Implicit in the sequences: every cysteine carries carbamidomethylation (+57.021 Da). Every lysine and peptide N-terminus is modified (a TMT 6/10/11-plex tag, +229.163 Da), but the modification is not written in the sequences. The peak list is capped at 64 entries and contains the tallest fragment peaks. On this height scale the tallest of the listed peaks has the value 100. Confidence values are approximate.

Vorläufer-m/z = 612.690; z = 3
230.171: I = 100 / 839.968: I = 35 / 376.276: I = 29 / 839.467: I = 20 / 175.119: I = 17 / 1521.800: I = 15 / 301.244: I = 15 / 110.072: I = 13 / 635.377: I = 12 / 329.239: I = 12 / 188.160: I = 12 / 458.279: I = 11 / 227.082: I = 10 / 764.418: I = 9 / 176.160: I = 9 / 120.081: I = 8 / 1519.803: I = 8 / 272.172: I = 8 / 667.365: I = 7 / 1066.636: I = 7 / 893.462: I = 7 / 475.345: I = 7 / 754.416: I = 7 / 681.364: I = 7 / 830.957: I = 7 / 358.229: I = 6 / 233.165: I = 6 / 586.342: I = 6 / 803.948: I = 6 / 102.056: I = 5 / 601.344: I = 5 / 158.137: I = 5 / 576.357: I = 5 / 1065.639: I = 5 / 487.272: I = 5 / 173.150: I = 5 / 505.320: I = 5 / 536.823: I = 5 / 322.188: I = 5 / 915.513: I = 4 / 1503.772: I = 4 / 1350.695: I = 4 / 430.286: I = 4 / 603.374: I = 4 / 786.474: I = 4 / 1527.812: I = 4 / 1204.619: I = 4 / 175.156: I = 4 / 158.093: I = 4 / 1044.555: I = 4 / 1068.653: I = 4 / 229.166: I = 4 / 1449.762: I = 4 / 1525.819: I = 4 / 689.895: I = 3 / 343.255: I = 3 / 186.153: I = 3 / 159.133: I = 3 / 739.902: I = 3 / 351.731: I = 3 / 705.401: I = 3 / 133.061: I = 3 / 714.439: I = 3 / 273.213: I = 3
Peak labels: 376.276 y1, 475.345 y2, 635.377 y3, 764.418 y4, 893.462 y5, 689.895 y7++, 754.416 y8++, 329.239 b1, 458.279 b2, 586.342 b3, 536.823 b5++, 601.344 b6++, 681.364 b7++, 301.244 a1, 430.286 a2, 102.056 imm. E, 230.171 tag ion
Candidates: {"VEQKEECVK": "99%"}
Elemental formula: C71[13C]12H141N16[15N]3O24S
Calculated monoisotopic mass: 1835.0431 Da
Cleavages seen: 8 of 8
Protein match: Transferrin receptor protein 1 (Tfrc, Q62351)
Taxon: Mus musculus
Observed mass: 1835.048 Da

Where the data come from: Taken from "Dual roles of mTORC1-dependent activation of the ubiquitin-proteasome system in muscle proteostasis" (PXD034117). Sampled organism(s): Mus musculus. Experimental condition: material: skeletal muscle. Proteins were proteolysed with trypsin. Mass spectrometer used: Q Exactive HF.